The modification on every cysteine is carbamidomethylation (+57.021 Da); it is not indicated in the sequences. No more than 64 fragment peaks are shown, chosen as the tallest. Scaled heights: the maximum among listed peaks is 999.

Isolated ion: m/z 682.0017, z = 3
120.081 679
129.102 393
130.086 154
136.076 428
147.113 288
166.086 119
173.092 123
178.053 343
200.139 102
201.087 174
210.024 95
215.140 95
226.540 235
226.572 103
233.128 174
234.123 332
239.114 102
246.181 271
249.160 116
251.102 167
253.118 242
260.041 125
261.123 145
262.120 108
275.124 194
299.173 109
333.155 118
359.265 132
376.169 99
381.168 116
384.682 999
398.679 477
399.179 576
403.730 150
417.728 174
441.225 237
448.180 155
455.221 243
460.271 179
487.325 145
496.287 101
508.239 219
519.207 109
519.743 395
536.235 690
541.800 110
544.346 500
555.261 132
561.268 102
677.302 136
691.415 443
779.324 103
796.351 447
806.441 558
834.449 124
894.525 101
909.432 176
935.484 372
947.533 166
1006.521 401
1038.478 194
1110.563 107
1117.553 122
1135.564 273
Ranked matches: {"NFHHPYIEAEDFGGAIVK": "confident, 99%"}
Modified residues: none | Chemical formula: C95H134N24O27 | Error: -0.9 ppm | Bonds covered: 14 of 17 | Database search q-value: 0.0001 | Precursor neutral mass: 2042.983 Da | Residues the ladder does not order: N1-F2, P5-Y6, G14-A15
Marked peaks:
120.081 679 imm F
129.102 393 y1-H2O
130.086 154 y1-NH3
136.076 428 imm Y
147.113 288 y1
166.086 119 none
173.092 123 int EA-CO
178.053 343 none
200.139 102 none
201.087 174 int EA
210.024 95 none
215.140 95 none
226.540 235 none
226.572 103 none
233.128 174 int PY-CO
234.123 332 a2
239.114 102 none
246.181 271 y2
249.160 116 none
251.102 167 none
253.118 242 none
260.041 125 none
261.123 145 int PY
262.120 108 b2
275.124 194 int HH
299.173 109 int GGAI
333.155 118 int FGGA
359.265 132 y3
376.169 99 none
381.168 116 b3-H2O
384.682 999 none
398.679 477 b6++
399.179 576 b3
403.730 150 none
417.728 174 none
441.225 237 none
448.180 155 none
455.221 243 b7++
460.271 179 none
487.325 145 y5
496.287 101 none
508.239 219 a4
519.207 109 b4-NH3
519.743 395 b8++
536.235 690 b4
541.800 110 none
544.346 500 y6
555.261 132 b9++
561.268 102 none
677.302 136 b11++
691.415 443 y7
779.324 103 b6-NH3
796.351 447 b6
806.441 558 y8
834.449 124 none
894.525 101 none
909.432 176 b7
935.484 372 y9
947.533 166 none
1006.521 401 y10
1038.478 194 b8
1110.563 107 none
1117.553 122 y11-H2O
1135.564 273 y11

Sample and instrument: Source organism: Fervidobacterium pennivorans DSM 9078. Sample details: strain: DSM 9078; genome: CP003260. The proteins had been digested by trypsin. Instrument used: Orbitrap Exploris 480.